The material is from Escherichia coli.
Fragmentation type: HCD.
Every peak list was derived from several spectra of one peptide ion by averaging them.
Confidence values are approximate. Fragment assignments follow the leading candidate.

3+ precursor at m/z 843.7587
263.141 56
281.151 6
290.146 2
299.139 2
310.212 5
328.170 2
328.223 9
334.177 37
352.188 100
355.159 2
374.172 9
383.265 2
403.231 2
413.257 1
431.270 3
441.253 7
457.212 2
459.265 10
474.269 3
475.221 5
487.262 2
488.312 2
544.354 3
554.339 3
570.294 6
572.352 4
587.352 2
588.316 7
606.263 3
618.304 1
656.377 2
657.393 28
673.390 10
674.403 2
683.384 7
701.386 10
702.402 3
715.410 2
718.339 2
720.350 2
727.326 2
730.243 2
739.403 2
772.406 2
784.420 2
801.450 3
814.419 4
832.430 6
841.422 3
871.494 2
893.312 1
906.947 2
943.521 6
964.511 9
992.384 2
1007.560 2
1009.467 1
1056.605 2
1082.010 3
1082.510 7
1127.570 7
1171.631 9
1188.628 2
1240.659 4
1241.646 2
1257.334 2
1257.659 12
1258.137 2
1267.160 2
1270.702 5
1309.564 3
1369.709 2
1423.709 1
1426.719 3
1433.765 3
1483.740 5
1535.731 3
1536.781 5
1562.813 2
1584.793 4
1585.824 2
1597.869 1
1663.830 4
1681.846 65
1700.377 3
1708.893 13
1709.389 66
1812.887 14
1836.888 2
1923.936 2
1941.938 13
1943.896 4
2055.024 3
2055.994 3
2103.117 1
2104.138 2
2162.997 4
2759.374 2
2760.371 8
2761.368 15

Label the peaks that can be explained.
y4	488.312
y6 +GQ	673.390
y7 +Q	801.450
y8 +Y	964.511
y9 +Y	1127.570
y10 +L	1240.659
y11 +E	1369.709
y12 +G	1426.719
y13 +G	1483.740
y14 +T	1584.793
y15 +P	1681.846
y15(2+)	841.422
b3 +LLT	328.223
b4 +M	459.265
b5 +I	572.352
b6 +E	701.386
y7-NH3	784.420
y15-H2O	1663.830
y15-H2O(2+)	832.430
b3-H2O	310.212
b4-H2O	441.253
b5-H2O	554.339
b6-H2O	683.384
a4	431.270
a5	544.354
MIE internal	374.172
TMIE internal	475.221
y6 13C	674.403
y10 13C	1241.646

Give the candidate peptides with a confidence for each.
1) LLTMIEM(ox)PTGGELYYQGQDLLK	very high, 99%

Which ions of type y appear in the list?
y4, y6, y7, y8, y9, y10, y11, y12, y13, y14 and y15.

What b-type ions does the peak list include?
b3, b4, b5 and b6.

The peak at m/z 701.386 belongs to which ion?
m/z 701.386, ion b6, the first 6 residues (LLTMIE), charge 1+.